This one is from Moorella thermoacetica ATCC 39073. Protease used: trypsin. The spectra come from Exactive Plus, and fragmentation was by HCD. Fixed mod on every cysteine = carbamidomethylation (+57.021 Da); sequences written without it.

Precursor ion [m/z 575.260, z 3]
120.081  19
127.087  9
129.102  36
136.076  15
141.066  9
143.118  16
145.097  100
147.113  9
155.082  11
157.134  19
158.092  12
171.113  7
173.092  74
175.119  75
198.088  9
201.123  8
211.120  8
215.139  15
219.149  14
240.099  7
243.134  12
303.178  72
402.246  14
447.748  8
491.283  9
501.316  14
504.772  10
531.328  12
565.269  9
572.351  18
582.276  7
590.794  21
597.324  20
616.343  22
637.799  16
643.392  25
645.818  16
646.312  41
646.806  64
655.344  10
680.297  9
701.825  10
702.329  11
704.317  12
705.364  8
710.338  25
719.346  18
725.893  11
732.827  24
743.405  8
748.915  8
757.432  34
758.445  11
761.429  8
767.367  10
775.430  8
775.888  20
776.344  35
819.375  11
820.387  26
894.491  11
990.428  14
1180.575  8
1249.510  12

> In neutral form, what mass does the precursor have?
1722.758 Da, i.e. (m/z − 1.00728) × 3.

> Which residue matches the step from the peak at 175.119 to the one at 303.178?
The gap equals 128.059 and corresponds to glutamine (Q), which has a residue mass of 128.059.

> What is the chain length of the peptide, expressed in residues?
Residue count: 16.

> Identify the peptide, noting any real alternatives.
ATSGN(deam)NRLGGDDFDQR [95%]

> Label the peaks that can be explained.
- 120.081: immonium F
- 143.118: int LG-CO
- 145.097: a(2)
- 155.082: b(2)-H2O
- 158.092: y(1)-NH3
- 171.113: int LG
- 173.092: b(2)
- 175.119: y(1)
- 303.178: y(2)
- 565.269: y(4)
- 637.799: y(11)-H2O 2+
- 646.806: y(11) 2+
- 680.297: y(5)
- 704.317: y(12) 2+
- 732.827: y(13) 2+
- 776.344: y(14) 2+

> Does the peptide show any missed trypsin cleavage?
The enzyme failed to cut after R7, giving a count of 1.

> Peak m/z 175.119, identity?
The signal at m/z 175.119 corresponds to y(1), namely the last residue (R), charge 1+.